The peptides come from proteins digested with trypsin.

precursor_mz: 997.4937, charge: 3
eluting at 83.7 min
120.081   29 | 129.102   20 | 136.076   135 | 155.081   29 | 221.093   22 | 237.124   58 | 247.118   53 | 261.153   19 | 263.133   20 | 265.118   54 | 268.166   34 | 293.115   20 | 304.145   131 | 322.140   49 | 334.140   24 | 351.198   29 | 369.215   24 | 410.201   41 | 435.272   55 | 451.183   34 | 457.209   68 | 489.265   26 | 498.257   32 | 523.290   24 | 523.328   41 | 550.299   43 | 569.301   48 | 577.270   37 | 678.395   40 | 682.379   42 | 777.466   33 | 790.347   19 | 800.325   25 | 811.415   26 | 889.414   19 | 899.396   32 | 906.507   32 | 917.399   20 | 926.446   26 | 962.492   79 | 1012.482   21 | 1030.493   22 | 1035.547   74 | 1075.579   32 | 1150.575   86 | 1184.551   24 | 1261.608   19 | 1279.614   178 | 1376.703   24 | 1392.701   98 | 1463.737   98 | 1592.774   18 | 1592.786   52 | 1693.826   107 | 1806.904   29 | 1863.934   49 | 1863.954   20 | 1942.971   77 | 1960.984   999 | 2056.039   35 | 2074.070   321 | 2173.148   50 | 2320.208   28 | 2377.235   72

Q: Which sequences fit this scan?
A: YTGYEGFVLPGLTEAIEDEEVKDFIR, probability 0.99

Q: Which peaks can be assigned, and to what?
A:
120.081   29 F immonium | 129.102   20 unknown | 136.076   135 Y immonium | 155.081   29 int PG | 221.093   22 int GY | 237.124   58 a2 | 247.118   53 unknown | 261.153   19 unknown | 263.133   20 unknown | 265.118   54 b2 | 268.166   34 int LPG | 293.115   20 int YE | 304.145   131 unknown | 322.140   49 b3 | 334.140   24 int EGF | 351.198   29 unknown | 369.215   24 int PGLT | 410.201   41 unknown | 435.272   55 y3 | 451.183   34 int TGYE | 457.209   68 unknown | 489.265   26 unknown | 498.257   32 int PGLTE | 523.290   24 unknown | 523.328   41 unknown | 550.299   43 y4 | 569.301   48 unknown | 577.270   37 unknown | 678.395   40 y5 | 682.379   42 unknown | 777.466   33 y6 | 790.347   19 unknown | 800.325   25 b7-H2O | 811.415   26 unknown | 889.414   19 a8 | 899.396   32 b8-H2O | 906.507   32 y7 | 917.399   20 b8 | 926.446   26 unknown | 962.492   79 unknown | 1012.482   21 b9-H2O | 1030.493   22 b9 | 1035.547   74 y8 | 1075.579   32 unknown | 1150.575   86 y9 | 1184.551   24 b11 | 1261.608   19 y10-H2O | 1279.614   178 y10 | 1376.703   24 unknown | 1392.701   98 y11 | 1463.737   98 y12 | 1592.774   18 unknown | 1592.786   52 y13 | 1693.826   107 y14 | 1806.904   29 y15 | 1863.934   49 y16 | 1863.954   20 unknown | 1942.971   77 y17-H2O | 1960.984   999 y17 | 2056.039   35 unknown | 2074.070   321 y18 | 2173.148   50 y19 | 2320.208   28 y20 | 2377.235   72 y21